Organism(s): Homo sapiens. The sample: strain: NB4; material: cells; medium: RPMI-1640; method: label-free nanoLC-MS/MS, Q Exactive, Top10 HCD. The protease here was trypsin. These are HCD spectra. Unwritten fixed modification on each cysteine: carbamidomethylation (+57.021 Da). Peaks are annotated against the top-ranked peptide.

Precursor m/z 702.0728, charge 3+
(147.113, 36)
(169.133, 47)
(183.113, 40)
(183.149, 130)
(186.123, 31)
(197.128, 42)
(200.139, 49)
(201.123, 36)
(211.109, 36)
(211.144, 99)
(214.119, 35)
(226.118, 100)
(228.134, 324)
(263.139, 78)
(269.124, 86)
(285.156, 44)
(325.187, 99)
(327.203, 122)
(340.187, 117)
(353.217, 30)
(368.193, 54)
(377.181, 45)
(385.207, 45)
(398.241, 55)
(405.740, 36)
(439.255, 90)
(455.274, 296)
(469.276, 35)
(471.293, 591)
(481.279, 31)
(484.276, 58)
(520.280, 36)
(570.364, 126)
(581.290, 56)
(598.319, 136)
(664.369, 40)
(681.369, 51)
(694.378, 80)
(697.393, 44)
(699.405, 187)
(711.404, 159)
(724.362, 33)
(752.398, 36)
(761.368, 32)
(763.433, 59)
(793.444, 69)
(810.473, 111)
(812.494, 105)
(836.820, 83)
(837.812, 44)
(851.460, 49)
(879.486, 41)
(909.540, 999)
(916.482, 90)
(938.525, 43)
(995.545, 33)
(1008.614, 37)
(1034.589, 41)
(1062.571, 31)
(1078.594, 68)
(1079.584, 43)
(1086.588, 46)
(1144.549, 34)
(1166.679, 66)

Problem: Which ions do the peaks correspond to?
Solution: 147.113: y1 +K | 471.293: y4 +PQV | 570.364: y5 +V | 699.405: y6 +E | 812.494: y7 +L | 909.540: y8 +P | 455.274: y8++ | 1008.614: y9 +V | 1166.679: y11 +GT | 228.134: b2 +LN | 327.203: b3 +V | 398.241: b4 +A | 469.276: b5 +A | 598.319: b6 +E | 711.404: b7 +L | 810.473: b8 +V | 938.525: b9 +Q | 995.545: b10 +G | 211.109: b2-NH3 | 581.290: b6-NH3 | 694.378: b7-NH3 | 793.444: b8-NH3 | 1078.594: b11-H2O | 200.139: a2 | 169.133: internal VP-CO | 183.113: internal TV-H2O | 183.149: internal PL-CO | 186.123: internal NV-CO | 197.128: internal VP | 201.123: internal TV | 211.144: internal PL | 214.119: internal NV | 226.118: internal PQ | 285.156: internal NVA | 325.187: internal VPQ | 340.187: internal PLE | 385.207: internal AAEL | 439.255: internal VPLE | 664.369: internal PLEVPQ

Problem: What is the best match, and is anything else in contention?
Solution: LNVAAELVQGTVPLEVPQVK (confidence 99%)

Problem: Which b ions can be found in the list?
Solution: b2, b3, b4, b5, b6, b7, b8, b9 and b10.

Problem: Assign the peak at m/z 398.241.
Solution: m/z 398.241 is labelled b4, which refers to the first 4 residues (LNVA), charge 1+.

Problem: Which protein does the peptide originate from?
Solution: Cell death regulator Aven (AVEN, Q9NQS1), residues 196 to 215.

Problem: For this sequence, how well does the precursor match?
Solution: Theoretical m/z 702.0719; mass error +1.2 ppm.